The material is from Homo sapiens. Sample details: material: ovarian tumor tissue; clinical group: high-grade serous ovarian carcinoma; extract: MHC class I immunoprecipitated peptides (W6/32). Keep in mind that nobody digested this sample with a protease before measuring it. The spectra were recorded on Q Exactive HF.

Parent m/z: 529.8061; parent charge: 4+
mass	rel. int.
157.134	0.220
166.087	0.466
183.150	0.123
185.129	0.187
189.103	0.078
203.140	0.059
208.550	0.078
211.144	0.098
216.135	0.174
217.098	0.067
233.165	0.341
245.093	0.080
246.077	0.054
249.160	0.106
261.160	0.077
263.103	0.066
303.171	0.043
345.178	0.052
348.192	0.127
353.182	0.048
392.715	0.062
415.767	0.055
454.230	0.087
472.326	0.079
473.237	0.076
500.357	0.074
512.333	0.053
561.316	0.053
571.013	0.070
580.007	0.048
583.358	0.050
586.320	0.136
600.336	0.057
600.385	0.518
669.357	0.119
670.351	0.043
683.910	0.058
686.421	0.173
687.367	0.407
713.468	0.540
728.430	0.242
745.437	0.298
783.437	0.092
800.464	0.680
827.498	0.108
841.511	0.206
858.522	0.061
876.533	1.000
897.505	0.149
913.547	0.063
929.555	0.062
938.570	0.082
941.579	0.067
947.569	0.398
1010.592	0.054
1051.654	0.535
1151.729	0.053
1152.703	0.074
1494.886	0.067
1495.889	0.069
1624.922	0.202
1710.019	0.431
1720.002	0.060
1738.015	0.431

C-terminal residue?
Phenylalanine, written F.

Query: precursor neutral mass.
2115.195 Da, the result of (m/z minus 1.00728) times 4.

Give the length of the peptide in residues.
Residues: 19.

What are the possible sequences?
- SKEQLTPLIKKAGTELVNF: very high

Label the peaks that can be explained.
166.09: y1+ +F | 216.14: b2+ +SK | 345.18: b3+ +E | 473.24: b4+ +Q | 586.32: b5+ +L | 687.37: b6+ +T | 392.72: b7++ +P | 897.51: b8+ +L | 1010.59: b9+ +I | 1495.89: b14+ | 1624.92: b15+ +E | 1738.02: b16+ +L | 580.01: b16+++ | 263.10: y2-NH3+ | 669.36: b6-H2O+ | 1720.00: b16-H2O+ | 1710.02: a16+

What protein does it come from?
Apolipoprotein A-II (APOA2, P02652), residues 68 to 86.

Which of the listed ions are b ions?
b2, b3, b4, b5, b6, b7, b8, b9, b14, b15 and b16.

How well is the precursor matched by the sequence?
Taking 529.8058 as the calculated m/z, the error equals +0.6 ppm.